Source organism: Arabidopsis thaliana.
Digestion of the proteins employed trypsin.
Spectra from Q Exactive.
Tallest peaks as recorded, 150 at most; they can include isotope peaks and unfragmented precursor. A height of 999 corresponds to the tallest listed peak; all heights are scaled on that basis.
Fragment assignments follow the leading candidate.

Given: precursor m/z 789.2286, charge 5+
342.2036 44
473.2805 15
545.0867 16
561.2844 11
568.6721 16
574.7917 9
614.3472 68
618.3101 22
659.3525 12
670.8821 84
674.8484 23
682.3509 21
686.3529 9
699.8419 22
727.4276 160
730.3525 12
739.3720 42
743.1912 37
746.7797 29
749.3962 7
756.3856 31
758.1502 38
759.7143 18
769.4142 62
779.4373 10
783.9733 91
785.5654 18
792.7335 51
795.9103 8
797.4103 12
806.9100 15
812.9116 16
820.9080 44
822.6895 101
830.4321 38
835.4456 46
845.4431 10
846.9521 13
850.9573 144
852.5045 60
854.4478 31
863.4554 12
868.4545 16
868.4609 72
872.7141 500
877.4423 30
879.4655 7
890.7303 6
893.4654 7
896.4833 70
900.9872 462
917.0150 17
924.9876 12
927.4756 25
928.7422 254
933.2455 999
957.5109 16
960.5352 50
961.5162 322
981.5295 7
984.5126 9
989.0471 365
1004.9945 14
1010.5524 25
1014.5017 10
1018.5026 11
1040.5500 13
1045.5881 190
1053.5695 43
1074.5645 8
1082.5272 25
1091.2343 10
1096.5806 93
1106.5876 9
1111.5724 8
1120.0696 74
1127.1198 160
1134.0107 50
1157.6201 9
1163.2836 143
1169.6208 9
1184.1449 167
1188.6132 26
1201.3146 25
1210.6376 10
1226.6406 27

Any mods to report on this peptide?
No modifications to list.

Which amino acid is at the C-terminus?
Arginine, i.e. R.

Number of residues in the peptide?
The peptide is 36 residues long.

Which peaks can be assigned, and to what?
[(473.2805, "y(5)"), (659.3525, "y(7)"), (614.3472, "y(12)^2+"), (670.8821, "y(13)^2+"), (727.4276, "y(14)^2+"), (783.9733, "y(15)^2+"), (852.5045, "y(16)^2+"), (568.6721, "y(16)^3+"), (917.0150, "y(17)^2+"), (960.5352, "y(18)^2+"), (989.0471, "y(19)^2+"), (1045.5881, "y(20)^2+"), (1127.1198, "y(21)^2+"), (1184.1449, "y(22)^2+"), (835.4456, "y(23)^3+"), (854.4478, "y(24)^3+"), (1010.5524, "y(28)^3+"), (1053.5695, "y(29)^3+"), (1096.5806, "y(30)^3+"), (1163.2836, "y(32)^3+"), (769.4142, "y(35)^5+"), (342.2036, "b(3)"), (984.5126, "b(9)"), (845.4431, "b(15)^2+"), (1120.0696, "b(20)^2+"), (1188.6132, "b(21)^2+"), (792.7335, "b(21)^3+"), (830.4321, "b(22)^3+"), (927.4756, "y(9)-17"), (1040.5500, "y(10)-17"), (1210.6376, "y(12)-17"), (779.4373, "b(14)-18^2+"), (1111.5724, "b(20)-17^2+")]

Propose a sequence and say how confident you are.
1. VLELSLEEARQLGHNYIGSEHLLLGLLREGEGVAAR 0.99